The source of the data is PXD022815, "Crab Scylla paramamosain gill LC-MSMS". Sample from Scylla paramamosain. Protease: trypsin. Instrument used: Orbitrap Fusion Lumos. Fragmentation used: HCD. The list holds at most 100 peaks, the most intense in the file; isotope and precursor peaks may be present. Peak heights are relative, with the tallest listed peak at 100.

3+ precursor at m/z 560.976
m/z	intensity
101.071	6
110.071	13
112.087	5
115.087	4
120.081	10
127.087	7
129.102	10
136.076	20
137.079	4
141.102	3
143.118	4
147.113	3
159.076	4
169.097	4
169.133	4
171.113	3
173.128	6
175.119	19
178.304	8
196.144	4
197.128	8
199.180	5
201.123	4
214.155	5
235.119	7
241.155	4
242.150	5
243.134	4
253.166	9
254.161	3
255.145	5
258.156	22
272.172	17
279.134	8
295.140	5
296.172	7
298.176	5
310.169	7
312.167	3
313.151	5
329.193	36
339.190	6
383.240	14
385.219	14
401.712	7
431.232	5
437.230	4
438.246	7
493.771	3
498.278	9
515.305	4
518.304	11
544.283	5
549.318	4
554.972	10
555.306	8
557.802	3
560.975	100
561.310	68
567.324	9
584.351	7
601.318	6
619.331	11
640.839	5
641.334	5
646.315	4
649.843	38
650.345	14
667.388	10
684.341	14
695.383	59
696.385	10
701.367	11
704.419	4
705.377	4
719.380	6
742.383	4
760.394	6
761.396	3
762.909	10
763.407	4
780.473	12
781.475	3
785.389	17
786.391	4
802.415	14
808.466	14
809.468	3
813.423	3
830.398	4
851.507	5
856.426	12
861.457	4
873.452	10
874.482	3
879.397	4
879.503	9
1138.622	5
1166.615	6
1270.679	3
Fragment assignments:
101.071  Q immonium
112.087  R-17 immonium
159.076  TG internal
175.119  y1
214.155  QI-28 internal
242.150  QI internal
254.161  y2-18
255.145  y2-17
258.156  y4^2
272.172  y2
295.140  PSQ-18 internal
313.151  PSQ internal
339.190  b6-18^2
383.240  b3
401.712  y7^2
437.230  y8^2
493.771  y9^2
498.278  y4-17
515.305  y4
549.318  b5-18
554.972  precursor-18^3
555.306  precursor-18^3 isotope
557.802  y10^2
560.975  precursor^3
561.310  precursor^3 isotope
567.324  b5
601.318  y11^2
640.839  y12-18^2
641.334  y12-17^2
649.843  y12^2
650.345  y12^2 isotope
667.388  a6
684.341  y6-17
695.383  b6
696.385  b6 isotope
701.367  y6
705.377  b13^2
719.380  y13-17^2
780.473  a7
781.475  a7 isotope
785.389  y7-17
786.391  y7-17 isotope
802.415  y7
808.466  b7
809.468  b7 isotope
851.507  a8
856.426  y8-17
873.452  y8
879.503  b8
1138.622  a11
1166.615  b11
Call: [Acetyl]-ALRPSQIATGESRPR
Assignment confidence: very high
Modifications: acetylation on the N-terminus; Calculated monoisotopic mass: 1679.9067 Da; Explained intensity: 66%; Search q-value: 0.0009; Species: Scylla paramamosain; Precursor neutral mass: 1679.906 Da; Order not shown by the fragments: A1-R3, G10-E11, S12-R13